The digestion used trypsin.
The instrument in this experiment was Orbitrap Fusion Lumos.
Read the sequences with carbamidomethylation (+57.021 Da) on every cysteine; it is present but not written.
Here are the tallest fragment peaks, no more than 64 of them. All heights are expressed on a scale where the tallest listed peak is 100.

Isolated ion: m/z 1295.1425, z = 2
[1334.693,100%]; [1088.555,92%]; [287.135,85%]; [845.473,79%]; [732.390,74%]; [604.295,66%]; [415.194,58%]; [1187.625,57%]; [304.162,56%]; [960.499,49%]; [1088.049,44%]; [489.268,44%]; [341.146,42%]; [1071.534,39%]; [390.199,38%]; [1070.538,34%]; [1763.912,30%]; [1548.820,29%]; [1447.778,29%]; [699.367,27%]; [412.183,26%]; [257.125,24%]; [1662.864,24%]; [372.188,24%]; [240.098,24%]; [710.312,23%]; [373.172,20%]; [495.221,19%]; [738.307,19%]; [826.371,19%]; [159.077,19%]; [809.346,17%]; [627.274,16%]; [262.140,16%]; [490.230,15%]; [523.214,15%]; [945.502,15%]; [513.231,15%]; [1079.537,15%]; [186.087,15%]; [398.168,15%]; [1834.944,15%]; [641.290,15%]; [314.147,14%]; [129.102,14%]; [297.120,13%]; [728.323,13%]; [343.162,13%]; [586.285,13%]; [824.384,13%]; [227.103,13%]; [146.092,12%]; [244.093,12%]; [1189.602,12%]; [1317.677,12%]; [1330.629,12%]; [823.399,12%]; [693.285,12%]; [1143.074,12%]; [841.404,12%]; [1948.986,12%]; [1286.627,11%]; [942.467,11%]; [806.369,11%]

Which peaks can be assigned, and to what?
ion	m/z
y2	262.140
y3	390.199
y4	489.268
y5	604.295
y6	732.390
y7	845.473
y8	960.499
y9	1088.555
y10	1187.625
y11	1334.693
y12	1447.778
y13	1548.820
y14	1662.864
y15	1763.912
y16	1834.944
y17	1948.986
y19++	1088.049
b2	159.077
b3	287.135
b4	415.194
b6	641.290
b8	826.371
y1-H2O	129.102
y3-H2O	372.188
y3-NH3	373.172
y5-H2O	586.285
y9-H2O	1070.538
y9-NH3	1071.534
y11-NH3	1317.677
y19-NH3++	1079.537
y20-H2O++	1143.074
b4-NH3	398.168
b5-NH3	495.221
b7-NH3	738.307
b8-NH3	809.346
precursor-NH3++	1286.627
GQ internal	186.087
PE internal	227.103
EN internal	244.093
QQ internal	257.125
GQQ internal	314.147
PEN internal	341.146
VQD internal	343.162
PENA internal	412.183
FVQD internal	490.230
PENAT internal	513.231
PENATN internal	627.274

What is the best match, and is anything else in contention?
TGQQPENATNTIFVQDIKDVQDK (high, 99%)